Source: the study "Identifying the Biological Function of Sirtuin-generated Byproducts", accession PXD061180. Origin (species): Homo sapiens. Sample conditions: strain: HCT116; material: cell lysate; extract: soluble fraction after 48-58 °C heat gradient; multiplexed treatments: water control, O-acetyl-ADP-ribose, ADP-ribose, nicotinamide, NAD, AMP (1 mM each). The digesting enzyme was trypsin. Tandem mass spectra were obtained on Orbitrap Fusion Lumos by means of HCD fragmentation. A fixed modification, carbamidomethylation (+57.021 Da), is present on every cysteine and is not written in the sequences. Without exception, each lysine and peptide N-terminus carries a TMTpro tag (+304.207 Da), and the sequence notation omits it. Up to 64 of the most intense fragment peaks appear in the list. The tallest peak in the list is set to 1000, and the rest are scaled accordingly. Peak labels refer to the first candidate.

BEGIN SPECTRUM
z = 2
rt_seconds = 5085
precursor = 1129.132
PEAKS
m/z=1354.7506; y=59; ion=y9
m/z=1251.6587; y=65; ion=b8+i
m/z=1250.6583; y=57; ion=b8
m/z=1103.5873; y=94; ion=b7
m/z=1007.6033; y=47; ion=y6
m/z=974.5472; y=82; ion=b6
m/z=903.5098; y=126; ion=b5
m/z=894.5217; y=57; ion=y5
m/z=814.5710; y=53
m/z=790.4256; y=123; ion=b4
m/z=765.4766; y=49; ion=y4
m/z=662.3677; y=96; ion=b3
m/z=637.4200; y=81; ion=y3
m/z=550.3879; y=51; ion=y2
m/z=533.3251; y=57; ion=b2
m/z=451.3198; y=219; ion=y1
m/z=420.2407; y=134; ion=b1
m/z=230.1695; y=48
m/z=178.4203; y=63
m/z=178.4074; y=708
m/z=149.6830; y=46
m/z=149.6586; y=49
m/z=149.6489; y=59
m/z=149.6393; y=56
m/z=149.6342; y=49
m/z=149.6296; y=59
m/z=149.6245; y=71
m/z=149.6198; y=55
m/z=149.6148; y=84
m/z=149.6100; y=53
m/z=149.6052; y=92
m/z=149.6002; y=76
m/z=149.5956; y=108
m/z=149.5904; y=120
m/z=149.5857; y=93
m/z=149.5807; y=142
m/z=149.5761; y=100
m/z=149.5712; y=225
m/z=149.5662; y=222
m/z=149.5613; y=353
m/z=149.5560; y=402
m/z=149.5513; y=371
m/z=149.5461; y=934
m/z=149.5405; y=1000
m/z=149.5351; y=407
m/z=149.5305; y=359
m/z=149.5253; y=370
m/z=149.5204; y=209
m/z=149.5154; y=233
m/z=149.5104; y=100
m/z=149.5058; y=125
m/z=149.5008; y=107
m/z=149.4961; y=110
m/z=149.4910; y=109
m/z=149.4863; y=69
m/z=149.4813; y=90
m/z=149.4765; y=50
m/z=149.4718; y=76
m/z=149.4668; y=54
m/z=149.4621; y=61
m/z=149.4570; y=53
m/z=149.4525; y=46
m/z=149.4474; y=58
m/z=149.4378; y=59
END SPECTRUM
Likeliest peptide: DIEQIAEFLEQSVK
Confidence: probable
Other contenders: none in contention
PTMs: only the fixed ones | Monoisotopic mass: 2256.2499 Da | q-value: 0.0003 | Protein: DNA ligase 1 (LIG1, P18858) | Protein positions: 703-716